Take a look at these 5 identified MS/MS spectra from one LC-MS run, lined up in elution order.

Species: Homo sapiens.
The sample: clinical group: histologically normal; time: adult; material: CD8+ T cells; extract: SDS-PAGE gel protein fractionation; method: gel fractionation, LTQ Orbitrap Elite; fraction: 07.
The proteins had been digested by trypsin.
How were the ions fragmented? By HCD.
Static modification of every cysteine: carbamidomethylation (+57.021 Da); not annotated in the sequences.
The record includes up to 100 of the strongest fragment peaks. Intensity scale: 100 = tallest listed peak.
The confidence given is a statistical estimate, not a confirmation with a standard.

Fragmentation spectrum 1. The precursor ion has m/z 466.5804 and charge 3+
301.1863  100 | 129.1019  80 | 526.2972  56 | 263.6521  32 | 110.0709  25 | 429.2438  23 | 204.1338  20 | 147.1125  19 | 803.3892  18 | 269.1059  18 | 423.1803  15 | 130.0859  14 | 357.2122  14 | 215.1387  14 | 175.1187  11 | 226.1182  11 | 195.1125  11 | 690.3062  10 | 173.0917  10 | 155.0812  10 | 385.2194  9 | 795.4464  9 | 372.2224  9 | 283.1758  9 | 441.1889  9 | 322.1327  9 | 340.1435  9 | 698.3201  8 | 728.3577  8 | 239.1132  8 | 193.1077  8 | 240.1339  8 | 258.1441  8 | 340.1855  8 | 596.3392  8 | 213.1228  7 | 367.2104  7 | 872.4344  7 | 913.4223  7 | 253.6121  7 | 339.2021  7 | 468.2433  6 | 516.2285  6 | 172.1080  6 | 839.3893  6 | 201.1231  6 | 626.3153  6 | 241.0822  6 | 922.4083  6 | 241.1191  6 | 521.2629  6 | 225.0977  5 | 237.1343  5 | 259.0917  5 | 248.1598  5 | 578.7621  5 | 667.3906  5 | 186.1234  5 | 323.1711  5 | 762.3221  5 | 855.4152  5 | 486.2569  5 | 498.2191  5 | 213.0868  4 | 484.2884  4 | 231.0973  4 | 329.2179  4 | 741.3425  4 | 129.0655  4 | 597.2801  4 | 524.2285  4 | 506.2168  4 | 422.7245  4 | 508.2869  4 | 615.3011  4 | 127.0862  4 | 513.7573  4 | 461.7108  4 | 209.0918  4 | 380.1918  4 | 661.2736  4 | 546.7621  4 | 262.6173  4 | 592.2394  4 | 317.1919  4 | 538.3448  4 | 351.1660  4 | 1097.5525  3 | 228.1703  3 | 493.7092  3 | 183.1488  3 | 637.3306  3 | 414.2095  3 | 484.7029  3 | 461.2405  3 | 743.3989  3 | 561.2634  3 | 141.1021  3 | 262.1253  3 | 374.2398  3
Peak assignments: 147.1125 is y(1), 204.1338 is y(2), 301.1863 is y(3), 372.2224 is y(4), 429.2438 is y(5), 526.2972 is y(6), 263.6521 is y(6)²⁺, 913.4223 is y(9), 521.2629 is y(10)²⁺, 258.1441 is b(2), 357.2122 is b(3), 743.3989 is b(6), 872.4344 is b(7), 513.7573 is b(9)²⁺, 1097.5525 is b(10), 626.3153 is b(12)²⁺, 129.1019 is y(1)-H2O, 130.0859 is y(1)-NH3, 186.1234 is y(2)-H2O, 283.1758 is y(3)-H2O, 637.3306 is y(7)-H2O, 240.1339 is b(2)-H2O, 241.1191 is b(2)-NH3, 339.2021 is b(3)-H2O, 340.1855 is b(3)-NH3, 596.3392 is b(5)-H2O, 855.4152 is b(7)-NH3, 329.2179 is a(3), 127.0862 is internal PG-CO, 129.0655 is internal GA, 155.0812 is internal PG, 226.1182 is internal PGA, 228.1703 is internal VK, 231.0973 is internal EE-CO, 241.0822 is internal EE-H2O, 259.0917 is internal EE, 323.1711 is internal PGAP, 380.1918 is internal PGAPG, 486.2569 is internal EVKE, 516.2285 is internal KEEE
Rank 1: KEVKEEEPGAPGK
Confidence in the match: 99%
Also possible: none
Modifications: none; Mass error: -0.3 ppm; Matched intensity: 58%; Bond coverage: 10 of 12; Neutral mass: 1396.719 Da

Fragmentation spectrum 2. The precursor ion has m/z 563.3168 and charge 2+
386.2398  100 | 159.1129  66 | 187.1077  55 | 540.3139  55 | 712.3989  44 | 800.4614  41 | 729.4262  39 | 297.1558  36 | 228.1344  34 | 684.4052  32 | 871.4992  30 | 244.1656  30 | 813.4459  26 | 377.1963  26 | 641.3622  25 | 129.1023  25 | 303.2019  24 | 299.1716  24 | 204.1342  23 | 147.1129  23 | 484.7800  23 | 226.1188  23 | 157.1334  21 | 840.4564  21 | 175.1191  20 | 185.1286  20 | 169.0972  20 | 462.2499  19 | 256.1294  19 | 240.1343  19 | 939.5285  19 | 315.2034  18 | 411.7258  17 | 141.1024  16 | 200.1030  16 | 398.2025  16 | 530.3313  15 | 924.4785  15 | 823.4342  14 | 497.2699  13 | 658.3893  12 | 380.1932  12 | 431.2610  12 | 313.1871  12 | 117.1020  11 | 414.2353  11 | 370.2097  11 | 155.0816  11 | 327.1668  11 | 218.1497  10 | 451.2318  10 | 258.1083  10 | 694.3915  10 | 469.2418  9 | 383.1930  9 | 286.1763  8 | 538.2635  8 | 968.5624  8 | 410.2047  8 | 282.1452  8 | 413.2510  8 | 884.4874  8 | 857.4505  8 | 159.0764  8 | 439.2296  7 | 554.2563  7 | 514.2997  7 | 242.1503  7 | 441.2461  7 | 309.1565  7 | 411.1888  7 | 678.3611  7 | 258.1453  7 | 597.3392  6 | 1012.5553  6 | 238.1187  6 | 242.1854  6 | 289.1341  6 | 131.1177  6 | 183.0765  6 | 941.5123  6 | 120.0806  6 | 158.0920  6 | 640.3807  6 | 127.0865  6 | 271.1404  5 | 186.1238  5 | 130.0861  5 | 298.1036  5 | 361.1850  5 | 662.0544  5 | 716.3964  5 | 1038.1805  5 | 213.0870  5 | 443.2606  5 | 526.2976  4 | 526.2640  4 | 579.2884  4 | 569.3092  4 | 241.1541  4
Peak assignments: 147.1129 is y(1), 244.1656 is y(2), 315.2034 is y(3), 443.2606 is y(4), 540.3139 is y(5), 641.3622 is y(6), 712.3989 is y(7), 840.4564 is y(8), 939.5285 is y(9), 187.1077 is b(2), 286.1763 is b(3), 414.2353 is b(4), 129.1023 is y(1)-H2O, 130.0861 is y(1)-NH3, 694.3915 is y(7)-H2O, 823.4342 is y(8)-NH3, 411.7258 is y(8)-H2O²⁺, 169.0972 is b(2)-H2O, 159.1129 is a(2), 386.2398 is a(4), 297.1558 is internal PQA, 299.1716 is internal VQA, 309.1565 is internal TPQ-H2O, 327.1668 is internal TPQ, 398.2025 is internal QATP
Rank 1: SVVQATPQAPK
Confidence in the match: 99%
Also possible: none
Modifications: none; Mass error: +0.1 ppm; Matched intensity: 43%; Bond coverage: 9 of 10; Neutral mass: 1124.619 Da

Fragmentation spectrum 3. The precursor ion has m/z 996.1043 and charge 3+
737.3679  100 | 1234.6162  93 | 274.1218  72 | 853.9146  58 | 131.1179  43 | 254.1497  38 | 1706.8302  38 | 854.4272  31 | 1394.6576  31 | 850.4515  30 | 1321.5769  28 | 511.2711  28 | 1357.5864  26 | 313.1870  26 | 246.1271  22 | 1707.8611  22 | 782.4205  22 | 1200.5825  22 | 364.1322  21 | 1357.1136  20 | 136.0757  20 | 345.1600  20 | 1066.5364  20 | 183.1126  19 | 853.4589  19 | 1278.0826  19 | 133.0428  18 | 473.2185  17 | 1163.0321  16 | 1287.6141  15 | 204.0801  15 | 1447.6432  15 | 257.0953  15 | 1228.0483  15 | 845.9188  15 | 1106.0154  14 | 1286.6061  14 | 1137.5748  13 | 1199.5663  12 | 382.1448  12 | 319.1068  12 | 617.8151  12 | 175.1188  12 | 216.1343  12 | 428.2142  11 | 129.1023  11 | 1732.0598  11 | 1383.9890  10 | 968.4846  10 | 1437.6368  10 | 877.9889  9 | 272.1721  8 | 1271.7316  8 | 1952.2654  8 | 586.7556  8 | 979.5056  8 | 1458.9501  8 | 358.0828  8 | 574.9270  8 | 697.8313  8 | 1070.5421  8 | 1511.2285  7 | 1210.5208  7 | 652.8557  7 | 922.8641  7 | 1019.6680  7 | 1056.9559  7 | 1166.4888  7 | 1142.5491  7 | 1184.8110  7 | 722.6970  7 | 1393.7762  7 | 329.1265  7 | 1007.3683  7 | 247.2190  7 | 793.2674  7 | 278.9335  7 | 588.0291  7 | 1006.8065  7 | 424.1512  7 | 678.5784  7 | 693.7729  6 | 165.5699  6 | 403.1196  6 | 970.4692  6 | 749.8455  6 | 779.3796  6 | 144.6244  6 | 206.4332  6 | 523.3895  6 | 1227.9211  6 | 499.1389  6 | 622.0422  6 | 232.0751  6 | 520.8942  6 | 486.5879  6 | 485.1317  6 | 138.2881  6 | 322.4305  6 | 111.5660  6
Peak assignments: 175.1188 is y(1), 511.2711 is y(4), 737.3679 is y(6), 850.4515 is y(7), 979.5056 is y(8), 1066.5364 is y(9), 1137.5748 is y(10), 1234.6162 is y(11), 617.8151 is y(11)²⁺, 1394.6576 is y(12), 697.8313 is y(12)²⁺, 1706.8302 is y(15), 853.9146 is y(15)²⁺, 1163.0321 is y(20)²⁺, 1278.0826 is y(22)²⁺, 1321.5769 is y(23)²⁺, 1357.1136 is y(24)²⁺, 274.1218 is b(2), 345.1600 is b(3), 246.1271 is a(2), 204.0801 is internal CA-CO, 216.1343 is internal SK, 232.0751 is internal CA, 313.1870 is internal PSK, 319.1068 is internal CAS, 329.1265 is internal CPA, 428.2142 is internal DPSK, 473.2185 is internal PSKC, 133.0428 is imm. C(cam)
Rank 1: LCASTEDCEVDPSKCPASELPEHQAR
Confidence in the match: 99%
Also possible: none
Modifications: only the fixed ones; Mass error: +0.3 ppm; Matched intensity: 50%; Bond coverage: 14 of 25; Neutral mass: 2985.291 Da

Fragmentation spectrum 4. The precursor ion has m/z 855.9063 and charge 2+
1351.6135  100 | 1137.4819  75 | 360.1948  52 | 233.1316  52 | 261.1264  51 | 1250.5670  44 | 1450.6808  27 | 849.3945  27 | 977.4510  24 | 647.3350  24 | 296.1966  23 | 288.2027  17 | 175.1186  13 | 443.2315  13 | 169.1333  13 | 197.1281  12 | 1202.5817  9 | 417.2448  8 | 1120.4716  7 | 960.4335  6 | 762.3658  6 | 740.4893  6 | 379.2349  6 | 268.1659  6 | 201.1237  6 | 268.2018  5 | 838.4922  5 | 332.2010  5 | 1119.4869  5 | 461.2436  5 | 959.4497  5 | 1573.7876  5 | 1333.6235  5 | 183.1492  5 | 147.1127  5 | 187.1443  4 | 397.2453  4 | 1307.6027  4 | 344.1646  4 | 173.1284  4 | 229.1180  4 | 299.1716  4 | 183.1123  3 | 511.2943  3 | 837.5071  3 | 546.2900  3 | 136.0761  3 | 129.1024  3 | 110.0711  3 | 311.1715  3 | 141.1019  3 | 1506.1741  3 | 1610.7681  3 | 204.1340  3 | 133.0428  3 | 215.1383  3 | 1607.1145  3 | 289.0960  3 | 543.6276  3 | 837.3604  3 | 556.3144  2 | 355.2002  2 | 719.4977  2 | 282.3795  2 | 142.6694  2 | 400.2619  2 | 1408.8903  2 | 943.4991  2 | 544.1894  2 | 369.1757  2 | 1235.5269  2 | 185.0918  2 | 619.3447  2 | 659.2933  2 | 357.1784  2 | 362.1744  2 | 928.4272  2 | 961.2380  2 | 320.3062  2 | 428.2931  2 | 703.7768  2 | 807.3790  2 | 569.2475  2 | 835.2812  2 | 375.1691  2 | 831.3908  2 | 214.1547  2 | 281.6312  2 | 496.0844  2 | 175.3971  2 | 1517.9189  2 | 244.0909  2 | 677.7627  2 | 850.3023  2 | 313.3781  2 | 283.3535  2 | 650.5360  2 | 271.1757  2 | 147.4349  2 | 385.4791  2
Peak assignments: 175.1186 is y(1), 288.2027 is y(2), 417.2448 is y(3), 546.2900 is y(4), 647.3350 is y(5), 762.3658 is y(6), 849.3945 is y(7), 977.4510 is y(8), 1137.4819 is y(9), 569.2475 is y(9)²⁺, 1250.5670 is y(10), 1351.6135 is y(11), 1450.6808 is y(12), 261.1264 is b(2), 360.1948 is b(3), 461.2436 is b(4), 271.1757 is y(2)-NH3, 831.3908 is y(7)-H2O, 959.4497 is y(8)-H2O, 960.4335 is y(8)-NH3, 197.1281 is b(2)-CH4SO, 296.1966 is b(3)-CH4SO, 397.2453 is b(4)-CH4SO, 443.2315 is b(4)-H2O, 556.3144 is b(5)-H2O, 233.1316 is a(2), 332.2010 is a(3), 173.1284 is internal VT-CO, 183.1123 is internal VT-H2O, 187.1443 is internal TL-CO, 201.1237 is internal VT, 215.1383 is internal TL, 289.0960 is internal CQ, 375.1691 is internal TLC, 133.0428 is imm. C(cam)
Rank 1: M[+15.9949]LVTLCQSDTEEIR
Confidence in the match: 99%
Also possible: none
Modifications: oxidation on M1; Mass error: +0.9 ppm; Matched intensity: 75%; Bond coverage: 12 of 13; Neutral mass: 1709.798 Da

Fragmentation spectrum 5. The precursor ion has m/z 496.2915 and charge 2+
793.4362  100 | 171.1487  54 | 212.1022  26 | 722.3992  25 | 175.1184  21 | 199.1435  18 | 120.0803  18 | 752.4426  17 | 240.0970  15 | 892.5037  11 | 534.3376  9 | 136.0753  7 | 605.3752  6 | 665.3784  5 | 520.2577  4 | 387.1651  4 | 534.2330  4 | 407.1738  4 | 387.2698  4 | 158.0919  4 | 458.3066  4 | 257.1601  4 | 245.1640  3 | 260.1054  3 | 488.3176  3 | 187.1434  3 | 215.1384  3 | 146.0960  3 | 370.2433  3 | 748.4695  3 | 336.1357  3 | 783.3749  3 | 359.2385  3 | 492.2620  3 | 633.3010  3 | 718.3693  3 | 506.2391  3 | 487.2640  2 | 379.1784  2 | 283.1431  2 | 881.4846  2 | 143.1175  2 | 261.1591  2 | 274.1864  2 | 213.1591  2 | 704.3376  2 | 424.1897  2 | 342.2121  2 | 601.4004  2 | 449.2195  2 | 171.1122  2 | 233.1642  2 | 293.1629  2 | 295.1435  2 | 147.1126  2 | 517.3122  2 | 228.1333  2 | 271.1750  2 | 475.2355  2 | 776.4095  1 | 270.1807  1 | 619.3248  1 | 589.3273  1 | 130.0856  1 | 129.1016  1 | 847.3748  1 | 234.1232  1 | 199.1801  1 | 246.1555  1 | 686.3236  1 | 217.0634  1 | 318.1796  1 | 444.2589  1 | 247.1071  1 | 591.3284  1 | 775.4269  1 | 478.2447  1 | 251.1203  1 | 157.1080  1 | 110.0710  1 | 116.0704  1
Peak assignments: 175.1184 is y(1), 274.1864 is y(2), 387.2698 is y(3), 534.3376 is y(4), 665.3784 is y(5), 722.3992 is y(6), 793.4362 is y(7), 892.5037 is y(8), 199.1435 is b(2), 270.1807 is b(3), 157.1080 is y(1)-H2O, 158.0919 is y(1)-NH3, 257.1601 is y(2)-NH3, 370.2433 is y(3)-NH3, 517.3122 is y(4)-NH3, 776.4095 is y(7)-NH3, 171.1487 is a(2), 143.1175 is internal VA-CO, 171.1122 is internal VA, 213.1591 is internal LV, 228.1333 is internal VAG, 233.1642 is internal FL-CO, 260.1054 is internal AGM, 261.1591 is internal FL, 336.1357 is internal GMF, 407.1738 is internal AGMF, 449.2195 is internal GMFL, 120.0803 is imm. F
Rank 1: VVAGMFLVR
Confidence in the match: 99%
Also possible: none
Modifications: none; Mass error: -0.0 ppm; Matched intensity: 64%; Bond coverage: 8 of 8; Neutral mass: 990.568 Da